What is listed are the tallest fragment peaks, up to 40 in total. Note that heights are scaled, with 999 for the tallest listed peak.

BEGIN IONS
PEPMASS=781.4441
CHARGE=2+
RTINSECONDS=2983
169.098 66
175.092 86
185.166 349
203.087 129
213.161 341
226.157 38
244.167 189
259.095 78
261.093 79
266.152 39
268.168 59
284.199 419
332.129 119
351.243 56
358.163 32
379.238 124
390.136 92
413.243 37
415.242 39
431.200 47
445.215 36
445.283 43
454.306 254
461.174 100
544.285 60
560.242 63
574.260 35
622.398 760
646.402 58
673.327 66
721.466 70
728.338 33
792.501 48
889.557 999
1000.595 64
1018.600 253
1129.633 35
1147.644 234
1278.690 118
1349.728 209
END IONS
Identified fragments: 889.557: y9, 622.398: y6, 284.199: b3, 185.166: a2, 213.161: b2, 454.306: y4, 1018.600: y10, 1147.644: y11, 1349.728: y13, 244.167: y2, 203.087: int(AM), 379.238: int(PAPL), 332.129: int(AME), 1278.690: y12, 461.174: int(AMEE), 390.136: int(MEE), 175.092: int(AM-CO), 261.093: int(ME), 259.095: int(EE), 721.466: y7, 169.098: int(PA), 673.327: b6, 1000.595: y10-H2O, 544.285: b5, 268.168: int(PAV), 792.501: y8, 445.283: y9²⁺, 266.152: int(PAP), 415.242: b4, 226.157: y2-H2O, 445.215: int(IAME), 1129.633: y11-H2O
Suggested sequence: VIAMEEPAVPAPLPK
Estimated confidence: high
Calculated monoisotopic mass: 1560.8586 Da
Precursor error: +9.7 ppm
Source protein: Hematopoietic lineage cell-specific protein (HCLS1, P14317)
Measured neutral mass: 1560.874 Da
Residues the ladder does not order: V1-I2, P10-A11, P12-L13, P14-K15

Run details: The biological source of the sample is Homo sapiens. These are HCD spectra.